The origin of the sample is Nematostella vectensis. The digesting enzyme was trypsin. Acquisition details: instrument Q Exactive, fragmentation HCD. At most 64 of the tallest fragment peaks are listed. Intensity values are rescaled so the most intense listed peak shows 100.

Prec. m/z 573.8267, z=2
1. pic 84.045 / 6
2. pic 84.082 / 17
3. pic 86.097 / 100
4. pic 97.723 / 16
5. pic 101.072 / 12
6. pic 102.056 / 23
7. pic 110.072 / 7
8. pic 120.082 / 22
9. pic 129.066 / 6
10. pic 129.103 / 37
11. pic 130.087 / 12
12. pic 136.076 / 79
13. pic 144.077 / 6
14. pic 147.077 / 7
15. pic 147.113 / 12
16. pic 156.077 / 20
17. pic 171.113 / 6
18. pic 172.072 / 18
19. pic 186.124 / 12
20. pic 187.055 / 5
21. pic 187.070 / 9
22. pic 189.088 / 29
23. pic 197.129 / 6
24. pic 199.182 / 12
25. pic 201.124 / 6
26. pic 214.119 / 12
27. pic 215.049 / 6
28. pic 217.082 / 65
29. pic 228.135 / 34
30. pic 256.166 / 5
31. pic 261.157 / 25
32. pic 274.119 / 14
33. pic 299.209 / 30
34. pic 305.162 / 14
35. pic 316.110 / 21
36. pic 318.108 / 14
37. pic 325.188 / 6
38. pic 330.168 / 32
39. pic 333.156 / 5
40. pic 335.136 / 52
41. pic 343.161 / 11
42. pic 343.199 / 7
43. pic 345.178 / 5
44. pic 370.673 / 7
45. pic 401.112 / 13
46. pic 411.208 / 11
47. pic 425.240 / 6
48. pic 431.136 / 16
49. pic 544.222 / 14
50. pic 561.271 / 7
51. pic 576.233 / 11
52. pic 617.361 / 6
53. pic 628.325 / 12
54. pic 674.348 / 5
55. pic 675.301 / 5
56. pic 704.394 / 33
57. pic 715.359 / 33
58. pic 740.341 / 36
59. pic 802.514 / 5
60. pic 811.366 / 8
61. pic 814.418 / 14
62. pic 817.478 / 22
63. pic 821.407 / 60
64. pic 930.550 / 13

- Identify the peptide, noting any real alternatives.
  SEIISGSLVNK (confidence 99%)

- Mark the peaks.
  84.045 imm E-18, 84.082 imm K-17, 86.097 imm L/I, 102.056 imm E, 129.103 y1-18, 130.087 y1-17, 147.113 y1, 189.088 a2, 217.082 b2, 261.157 y2, 330.168 b3, 343.199 y3-17, 345.178 internal-ISGS, 425.240 b4-18, 617.361 y6, 704.394 y7, 817.478 y8, 930.550 y9

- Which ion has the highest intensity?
  mz=86.097; ion=imm L/I; description=the immonium ion of leucine or isoleucine